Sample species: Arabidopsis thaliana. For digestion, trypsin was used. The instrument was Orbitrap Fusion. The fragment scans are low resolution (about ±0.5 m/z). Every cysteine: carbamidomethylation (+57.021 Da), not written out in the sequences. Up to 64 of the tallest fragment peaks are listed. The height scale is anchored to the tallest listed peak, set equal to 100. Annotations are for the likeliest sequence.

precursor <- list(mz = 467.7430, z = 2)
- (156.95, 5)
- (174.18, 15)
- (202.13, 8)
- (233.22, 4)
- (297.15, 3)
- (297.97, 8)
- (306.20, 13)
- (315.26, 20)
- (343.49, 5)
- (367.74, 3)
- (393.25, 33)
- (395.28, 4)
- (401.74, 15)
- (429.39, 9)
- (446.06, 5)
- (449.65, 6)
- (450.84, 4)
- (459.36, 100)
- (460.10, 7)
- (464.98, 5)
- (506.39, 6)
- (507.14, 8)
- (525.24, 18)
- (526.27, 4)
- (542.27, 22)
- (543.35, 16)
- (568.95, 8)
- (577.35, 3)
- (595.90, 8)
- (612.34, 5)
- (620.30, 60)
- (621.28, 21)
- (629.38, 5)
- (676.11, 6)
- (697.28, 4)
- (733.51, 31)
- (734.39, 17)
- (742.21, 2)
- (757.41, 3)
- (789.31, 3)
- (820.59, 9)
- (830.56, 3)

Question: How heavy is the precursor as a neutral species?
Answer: Applying (m/z − 1.00728) × 2 yields 933.471 Da.

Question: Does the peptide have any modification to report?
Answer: No modification to report.

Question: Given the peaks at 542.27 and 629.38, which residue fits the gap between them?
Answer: Difference 87.11, in line with serine (S) (residue mass 87.03).

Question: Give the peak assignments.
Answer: 306.20 y2 +MR; 393.25 y3 +S; 506.39 y4 +I; 620.30 y5 +N; 733.51 y6 +L; 820.59 y7 +S; 202.13 b2 +NS; 315.26 b3 +L; 429.39 b4 +N; 542.27 b5 +I; 629.38 b6 +S; 401.74 y7-H2O++; 297.15 b3-H2O; 525.24 b5-NH3; 612.34 b6-NH3; 174.18 a2; 526.27 b5-NH3 M+1; 621.28 y5 M+1; 734.39 y6 M+1

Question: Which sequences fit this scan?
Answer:
- NSLNISMR (secure, 99%)

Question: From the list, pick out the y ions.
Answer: y2, y3, y4, y5, y6 and y7.

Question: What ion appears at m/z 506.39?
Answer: The peak at m/z 506.39 belongs to y4, i.e. the last 4 residues (ISMR), charge 1+.